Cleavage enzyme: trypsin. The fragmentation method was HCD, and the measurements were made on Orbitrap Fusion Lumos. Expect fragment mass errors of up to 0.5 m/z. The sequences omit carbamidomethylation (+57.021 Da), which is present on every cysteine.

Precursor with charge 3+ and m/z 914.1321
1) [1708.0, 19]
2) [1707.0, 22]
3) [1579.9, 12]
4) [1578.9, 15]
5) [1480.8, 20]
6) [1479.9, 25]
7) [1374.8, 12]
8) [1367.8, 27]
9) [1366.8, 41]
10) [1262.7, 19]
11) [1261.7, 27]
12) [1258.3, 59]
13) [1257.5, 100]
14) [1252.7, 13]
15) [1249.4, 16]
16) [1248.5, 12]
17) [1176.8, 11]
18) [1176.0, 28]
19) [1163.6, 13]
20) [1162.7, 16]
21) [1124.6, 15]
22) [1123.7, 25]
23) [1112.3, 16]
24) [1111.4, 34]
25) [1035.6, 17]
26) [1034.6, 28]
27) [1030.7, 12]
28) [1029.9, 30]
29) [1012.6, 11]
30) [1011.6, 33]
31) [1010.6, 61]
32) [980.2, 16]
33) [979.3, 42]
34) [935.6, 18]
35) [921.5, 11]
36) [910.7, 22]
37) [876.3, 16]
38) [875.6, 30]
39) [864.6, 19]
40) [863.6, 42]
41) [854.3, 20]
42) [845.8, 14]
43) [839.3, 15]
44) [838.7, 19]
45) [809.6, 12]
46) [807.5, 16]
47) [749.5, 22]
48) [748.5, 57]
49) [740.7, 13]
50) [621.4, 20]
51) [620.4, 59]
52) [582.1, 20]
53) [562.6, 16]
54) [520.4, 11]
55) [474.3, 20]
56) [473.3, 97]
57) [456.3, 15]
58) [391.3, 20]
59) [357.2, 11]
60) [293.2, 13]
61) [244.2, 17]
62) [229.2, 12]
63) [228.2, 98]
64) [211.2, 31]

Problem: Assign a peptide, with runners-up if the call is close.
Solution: VQYEYTHIQVINELFDKFPSNR
Conf.: 0.99
Other candidates: -

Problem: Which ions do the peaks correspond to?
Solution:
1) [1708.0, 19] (y14 M+1)
2) [1707.0, 22] (y14)
3) [1579.9, 12] (y13 M+1)
4) [1578.9, 15] (y13)
5) [1480.8, 20] (y12 M+1)
6) [1479.9, 25] (y12)
7) [1374.8, 12] (b11)
8) [1367.8, 27] (y11 M+1)
9) [1366.8, 41] (y11)
10) [1262.7, 19] (b10 M+1)
11) [1261.7, 27] (b10)
12) [1258.3, 59] (?)
13) [1257.5, 100] (y20++)
14) [1252.7, 13] (y10)
15) [1249.4, 16] (?)
16) [1248.5, 12] (?)
17) [1176.8, 11] (?)
18) [1176.0, 28] (y19++)
19) [1163.6, 13] (b9 M+1)
20) [1162.7, 16] (b9)
21) [1124.6, 15] (y9 M+1)
22) [1123.7, 25] (y9)
23) [1112.3, 16] (?)
24) [1111.4, 34] (y18++)
25) [1035.6, 17] (b8 M+1)
26) [1034.6, 28] (b8)
27) [1030.7, 12] (?)
28) [1029.9, 30] (y17++)
29) [1012.6, 11] (?)
30) [1011.6, 33] (y8 M+1)
31) [1010.6, 61] (y8)
32) [980.2, 16] (?)
33) [979.3, 42] (y16++)
34) [935.6, 18] (?)
35) [921.5, 11] (b7)
36) [910.7, 22] (y15++)
37) [876.3, 16] (?)
38) [875.6, 30] (?)
39) [864.6, 19] (y7 M+1)
40) [863.6, 42] (y7)
41) [854.3, 20] (y14++)
42) [845.8, 14] (?)
43) [839.3, 15] (?)
44) [838.7, 19] (y20+++)
45) [809.6, 12] (b13++)
46) [807.5, 16] (?)
47) [749.5, 22] (y6 M+1)
48) [748.5, 57] (y6)
49) [740.7, 13] (y12++)
50) [621.4, 20] (y5 M+1)
51) [620.4, 59] (y5)
52) [582.1, 20] (b9++)
53) [562.6, 16] (y9++)
54) [520.4, 11] (b4)
55) [474.3, 20] (y4 M+1)
56) [473.3, 97] (y4)
57) [456.3, 15] (y4-NH3 or y11+++)
58) [391.3, 20] (b3)
59) [357.2, 11] (?)
60) [293.2, 13] (?)
61) [244.2, 17] (?)
62) [229.2, 12] (?)
63) [228.2, 98] (b2)
64) [211.2, 31] (b2-NH3)

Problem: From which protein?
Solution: Uncharacterized protein (Tb06.28P18.1040, Q585M2), residues 398 to 419.

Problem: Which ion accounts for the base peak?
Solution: The ion at m/z 1257.5 is y20++, corresponding to the last 20 residues (YEYTHIQVINELFDKFPSNR), charge 2+.

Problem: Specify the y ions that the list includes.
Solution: y4, y5, y6, y7, y8, y9, y10, y11, y12, y13, y14, y15, y16, y17, y18, y19 and y20.

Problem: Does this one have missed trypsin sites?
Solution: It contains 1, located after K17.